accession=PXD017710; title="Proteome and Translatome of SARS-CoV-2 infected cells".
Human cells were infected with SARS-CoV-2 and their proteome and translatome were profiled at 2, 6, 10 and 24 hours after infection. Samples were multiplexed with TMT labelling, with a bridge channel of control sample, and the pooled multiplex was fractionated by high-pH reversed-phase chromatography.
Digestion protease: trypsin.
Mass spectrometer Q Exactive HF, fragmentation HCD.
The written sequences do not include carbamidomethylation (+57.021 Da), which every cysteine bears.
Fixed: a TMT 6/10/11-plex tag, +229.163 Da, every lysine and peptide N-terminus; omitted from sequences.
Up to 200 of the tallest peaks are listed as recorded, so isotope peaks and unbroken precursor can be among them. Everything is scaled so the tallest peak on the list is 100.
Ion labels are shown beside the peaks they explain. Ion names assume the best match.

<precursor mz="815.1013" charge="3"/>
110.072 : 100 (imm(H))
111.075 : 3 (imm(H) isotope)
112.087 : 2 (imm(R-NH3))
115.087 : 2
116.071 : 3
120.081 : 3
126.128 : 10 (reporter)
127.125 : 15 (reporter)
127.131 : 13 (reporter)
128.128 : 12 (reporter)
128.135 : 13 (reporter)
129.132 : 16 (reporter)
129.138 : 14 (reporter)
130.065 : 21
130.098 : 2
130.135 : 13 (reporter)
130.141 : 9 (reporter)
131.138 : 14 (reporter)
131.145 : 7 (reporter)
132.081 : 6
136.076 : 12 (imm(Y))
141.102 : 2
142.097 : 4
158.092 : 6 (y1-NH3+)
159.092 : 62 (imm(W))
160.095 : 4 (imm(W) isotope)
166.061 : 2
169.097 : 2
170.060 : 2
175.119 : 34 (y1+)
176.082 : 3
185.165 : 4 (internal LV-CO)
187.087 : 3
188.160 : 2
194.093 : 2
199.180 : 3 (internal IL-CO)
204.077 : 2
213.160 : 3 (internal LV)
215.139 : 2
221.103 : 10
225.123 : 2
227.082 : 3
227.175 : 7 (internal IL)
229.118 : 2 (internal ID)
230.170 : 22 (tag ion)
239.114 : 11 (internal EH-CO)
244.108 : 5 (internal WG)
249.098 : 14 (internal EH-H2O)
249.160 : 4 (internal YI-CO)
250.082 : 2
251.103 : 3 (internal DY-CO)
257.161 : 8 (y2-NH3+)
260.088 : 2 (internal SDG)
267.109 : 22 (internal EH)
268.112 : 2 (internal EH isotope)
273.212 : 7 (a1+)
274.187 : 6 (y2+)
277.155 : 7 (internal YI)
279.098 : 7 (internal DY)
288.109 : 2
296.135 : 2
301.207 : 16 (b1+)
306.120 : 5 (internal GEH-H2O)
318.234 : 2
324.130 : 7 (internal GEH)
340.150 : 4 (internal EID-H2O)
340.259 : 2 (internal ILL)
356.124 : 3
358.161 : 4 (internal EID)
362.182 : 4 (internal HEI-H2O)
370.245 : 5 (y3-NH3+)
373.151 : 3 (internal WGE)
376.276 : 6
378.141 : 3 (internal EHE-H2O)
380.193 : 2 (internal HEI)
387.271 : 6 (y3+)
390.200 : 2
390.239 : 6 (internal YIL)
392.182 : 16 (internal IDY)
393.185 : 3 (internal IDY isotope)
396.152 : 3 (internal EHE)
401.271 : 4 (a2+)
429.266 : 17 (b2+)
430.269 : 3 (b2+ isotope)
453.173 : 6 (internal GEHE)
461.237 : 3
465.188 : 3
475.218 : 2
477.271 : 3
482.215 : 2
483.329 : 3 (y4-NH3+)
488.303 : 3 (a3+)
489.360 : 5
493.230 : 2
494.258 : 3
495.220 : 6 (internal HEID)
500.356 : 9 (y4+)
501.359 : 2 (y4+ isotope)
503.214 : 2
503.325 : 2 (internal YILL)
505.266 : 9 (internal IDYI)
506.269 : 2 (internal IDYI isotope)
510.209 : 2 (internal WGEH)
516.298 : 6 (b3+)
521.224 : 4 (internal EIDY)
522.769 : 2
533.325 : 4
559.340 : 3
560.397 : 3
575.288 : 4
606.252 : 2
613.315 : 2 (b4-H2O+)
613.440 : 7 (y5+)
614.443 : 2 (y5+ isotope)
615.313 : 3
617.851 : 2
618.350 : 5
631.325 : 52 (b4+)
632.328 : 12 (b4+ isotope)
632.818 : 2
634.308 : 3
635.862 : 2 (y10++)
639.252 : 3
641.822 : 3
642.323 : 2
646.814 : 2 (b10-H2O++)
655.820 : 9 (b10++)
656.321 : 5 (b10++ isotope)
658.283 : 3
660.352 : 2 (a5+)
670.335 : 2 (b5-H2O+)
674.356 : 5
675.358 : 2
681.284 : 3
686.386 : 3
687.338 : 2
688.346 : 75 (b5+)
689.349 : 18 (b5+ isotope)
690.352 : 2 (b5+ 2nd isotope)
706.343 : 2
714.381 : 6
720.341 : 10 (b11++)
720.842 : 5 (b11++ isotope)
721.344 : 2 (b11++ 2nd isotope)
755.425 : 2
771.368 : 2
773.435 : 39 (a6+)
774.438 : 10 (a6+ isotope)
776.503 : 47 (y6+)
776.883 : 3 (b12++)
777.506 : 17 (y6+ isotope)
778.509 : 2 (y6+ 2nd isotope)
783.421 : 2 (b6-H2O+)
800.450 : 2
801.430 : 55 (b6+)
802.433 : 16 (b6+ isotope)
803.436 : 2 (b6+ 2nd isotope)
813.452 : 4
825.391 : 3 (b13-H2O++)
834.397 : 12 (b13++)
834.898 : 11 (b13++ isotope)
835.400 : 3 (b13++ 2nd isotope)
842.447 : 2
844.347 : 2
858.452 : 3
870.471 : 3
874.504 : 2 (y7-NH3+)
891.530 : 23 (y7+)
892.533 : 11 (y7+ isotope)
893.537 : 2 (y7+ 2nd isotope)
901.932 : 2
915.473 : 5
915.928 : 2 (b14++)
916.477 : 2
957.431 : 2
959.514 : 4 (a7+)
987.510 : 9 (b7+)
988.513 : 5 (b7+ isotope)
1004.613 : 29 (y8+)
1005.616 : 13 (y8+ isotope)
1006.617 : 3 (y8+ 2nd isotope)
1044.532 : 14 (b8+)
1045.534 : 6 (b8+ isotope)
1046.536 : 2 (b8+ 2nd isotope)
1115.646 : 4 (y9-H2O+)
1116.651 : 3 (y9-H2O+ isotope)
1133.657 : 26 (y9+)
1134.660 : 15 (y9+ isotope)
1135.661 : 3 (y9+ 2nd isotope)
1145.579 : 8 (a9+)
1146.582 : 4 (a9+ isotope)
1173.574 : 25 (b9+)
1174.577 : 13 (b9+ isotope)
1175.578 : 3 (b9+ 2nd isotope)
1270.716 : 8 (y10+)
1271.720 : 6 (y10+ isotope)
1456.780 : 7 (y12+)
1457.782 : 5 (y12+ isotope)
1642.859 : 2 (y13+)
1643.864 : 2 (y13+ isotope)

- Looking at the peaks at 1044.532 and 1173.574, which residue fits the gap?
  Gap 129.042: glutamate (E), residue mass 129.043.

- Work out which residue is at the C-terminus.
  That is arginine (R).

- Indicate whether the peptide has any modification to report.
  No, nothing to report.

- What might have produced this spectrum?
  AQSDGIWGEHEIDYILLVR [confident]